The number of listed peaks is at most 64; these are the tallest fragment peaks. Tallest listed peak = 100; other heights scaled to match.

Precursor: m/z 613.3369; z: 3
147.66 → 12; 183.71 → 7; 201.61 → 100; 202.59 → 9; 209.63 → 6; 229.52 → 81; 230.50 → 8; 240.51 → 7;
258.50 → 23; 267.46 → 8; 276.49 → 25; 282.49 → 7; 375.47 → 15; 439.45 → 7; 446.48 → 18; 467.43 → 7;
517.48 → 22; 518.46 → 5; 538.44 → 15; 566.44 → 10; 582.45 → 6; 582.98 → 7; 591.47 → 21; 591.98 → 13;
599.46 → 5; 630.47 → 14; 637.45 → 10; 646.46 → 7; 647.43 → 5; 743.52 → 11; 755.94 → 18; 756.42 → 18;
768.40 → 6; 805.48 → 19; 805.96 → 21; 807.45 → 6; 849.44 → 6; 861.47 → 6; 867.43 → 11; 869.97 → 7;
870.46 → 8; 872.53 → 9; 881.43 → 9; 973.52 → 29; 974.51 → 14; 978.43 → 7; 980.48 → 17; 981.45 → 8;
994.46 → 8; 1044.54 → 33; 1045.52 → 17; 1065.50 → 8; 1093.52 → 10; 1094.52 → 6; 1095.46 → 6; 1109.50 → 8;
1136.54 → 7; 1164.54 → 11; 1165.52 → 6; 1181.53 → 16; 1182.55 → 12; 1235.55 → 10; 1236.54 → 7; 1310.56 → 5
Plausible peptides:
  VEVSLEHATELLAAVEK: secure
Modified residues: none | Chemical formula: C81H136N20O28 | Calculated monoisotopic mass: 1836.9833 Da | Precursor error: +3.0 ppm | Intensity explained: 53% | Backbone bonds with an ion: 13 of 16 | Protein match: Putative nickel-containing superoxide dismutase (NISOD) (Tery_0891, Q117N2) | Protein positions: 124-140 | Taxon: Trichodesmium erythraeum | Measured neutral mass: 1836.989 Da | Order not shown by the fragments: S4-E6, E16-K17
Assignments: [(201.61, "a(2)"), (229.52, "b(2)"), (276.49, "y(2)"), (375.47, "y(3)"), (446.48, "y(4)"), (517.48, "y(5)"), (518.46, "y(5) M+1"), (582.45, "y(11)-H2O^2+"), (591.47, "y(11)^2+"), (630.47, "y(6)"), (743.52, "y(7)"), (755.94, "y(14)^2+"), (805.48, "y(15)^2+"), (870.46, "y(16)^2+"), (872.53, "y(8)"), (973.52, "y(9)"), (974.51, "y(9) M+1"), (1044.54, "y(10)"), (1045.52, "y(10) M+1")]

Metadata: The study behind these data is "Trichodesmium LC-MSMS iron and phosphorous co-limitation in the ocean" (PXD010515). Species: Trichodesmium erythraeum IMS101. Sample details: strain: IMS101. The digestion used trypsin. Data acquired on Orbitrap Fusion. Fragment masses are of low resolution, good to about 0.5 m/z.